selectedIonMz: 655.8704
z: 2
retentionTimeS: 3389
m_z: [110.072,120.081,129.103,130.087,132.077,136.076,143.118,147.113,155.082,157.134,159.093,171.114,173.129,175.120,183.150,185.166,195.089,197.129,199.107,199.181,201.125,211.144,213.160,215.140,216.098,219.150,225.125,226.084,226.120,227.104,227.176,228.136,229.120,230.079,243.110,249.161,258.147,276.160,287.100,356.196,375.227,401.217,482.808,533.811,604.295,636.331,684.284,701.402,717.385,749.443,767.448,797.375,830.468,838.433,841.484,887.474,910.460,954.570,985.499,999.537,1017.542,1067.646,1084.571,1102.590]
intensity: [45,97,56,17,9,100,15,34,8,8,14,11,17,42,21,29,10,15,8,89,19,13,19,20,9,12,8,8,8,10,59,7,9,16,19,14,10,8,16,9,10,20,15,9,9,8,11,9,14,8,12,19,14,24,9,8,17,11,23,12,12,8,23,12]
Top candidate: LIVFTTNFVEK, very strong
Modified residues: none; Calculated mass: 1309.7282 Da; Share of listed intensity explained: 36%; Bond coverage: 7 of 10; Precursor neutral mass: 1309.726 Da
Fragment assignments:
147.113 → y1
276.160 → y2
375.227 → y3
636.331 → y5
838.433 → y7
985.499 → y8
1084.571 → y9
227.176 → b2
129.103 → y1-H2O
130.087 → y1-NH3
258.147 → y2-H2O
199.181 → a2
120.081 → imm(F)

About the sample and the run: enzyme=trypsin. Ion dissociation was performed by HCD.